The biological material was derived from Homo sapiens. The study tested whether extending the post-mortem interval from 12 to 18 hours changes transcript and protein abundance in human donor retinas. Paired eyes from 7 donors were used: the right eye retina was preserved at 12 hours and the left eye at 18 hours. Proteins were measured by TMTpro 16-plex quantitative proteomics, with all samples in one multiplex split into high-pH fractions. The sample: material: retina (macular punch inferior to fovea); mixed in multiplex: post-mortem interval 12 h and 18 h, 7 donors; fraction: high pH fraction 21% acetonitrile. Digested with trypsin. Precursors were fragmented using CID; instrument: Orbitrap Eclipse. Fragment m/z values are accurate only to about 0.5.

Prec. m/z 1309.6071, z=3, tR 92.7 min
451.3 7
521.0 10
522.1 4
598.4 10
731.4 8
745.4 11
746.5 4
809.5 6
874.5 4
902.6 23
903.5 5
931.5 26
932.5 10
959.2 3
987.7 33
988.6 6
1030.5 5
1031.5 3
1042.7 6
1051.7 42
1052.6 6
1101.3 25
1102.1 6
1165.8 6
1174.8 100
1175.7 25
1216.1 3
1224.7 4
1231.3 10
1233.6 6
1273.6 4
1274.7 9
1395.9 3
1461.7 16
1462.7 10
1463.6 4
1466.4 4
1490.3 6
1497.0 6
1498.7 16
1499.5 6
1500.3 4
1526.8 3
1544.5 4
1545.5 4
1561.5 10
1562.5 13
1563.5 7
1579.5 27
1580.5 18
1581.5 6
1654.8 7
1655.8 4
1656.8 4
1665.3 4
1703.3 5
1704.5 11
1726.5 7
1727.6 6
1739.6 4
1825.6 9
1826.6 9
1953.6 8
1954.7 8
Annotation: {"451.3": "y1", "598.4": "y2", "745.4": "y3", "874.5": "y4", "931.5": "y5", "1030.5": "y6", "1273.6": "y8", "1461.7": "y10", "731.4": "y10²⁺", "809.5": "y12²⁺", "902.6": "y14²⁺", "959.2": "y15²⁺", "987.7": "y16²⁺", "1051.7": "y17²⁺", "1101.3": "y18²⁺", "1174.8": "y19²⁺", "1231.3": "y20²⁺", "1395.9": "y23²⁺", "1497.0": "y25²⁺", "1654.8": "y28²⁺", "1466.4": "b14", "1579.5": "b15", "1726.5": "b16", "1825.6": "b17", "1953.6": "b18", "1233.6": "b24²⁺", "1498.7": "b29²⁺", "1665.3": "b32²⁺", "1561.5": "b15-H2O", "1562.5": "b15-NH3", "746.5": "y3 13C", "932.5": "y5 13C", "1031.5": "y6 13C", "1462.7": "y10 13C", "1563.5": "b15-NH3 13C", "1580.5": "b15 13C", "1727.6": "b16 13C", "1826.6": "b17 13C", "1954.7": "b18 13C"}
Putative peptide: TDADSESDNSDNNTIFVQGLGEGVSTDQVGEFFK(tmtpro)
Match probability: 99%
Mods: a TMTpro tag on K34
Formula: C160[13C]7H253N41[15N]2O66
Calculated monoisotopic mass: 3925.7938 Da
Bonds covered: 19 of 33
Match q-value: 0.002
Organism: Homo sapiens
Precursor neutral mass: 3925.799 Da
Order not fixed by the main ion series: T1-E6, S7-N9, S10-D11, N12-T14, G21-E22, G23-V24, S25-T26, D27-Q28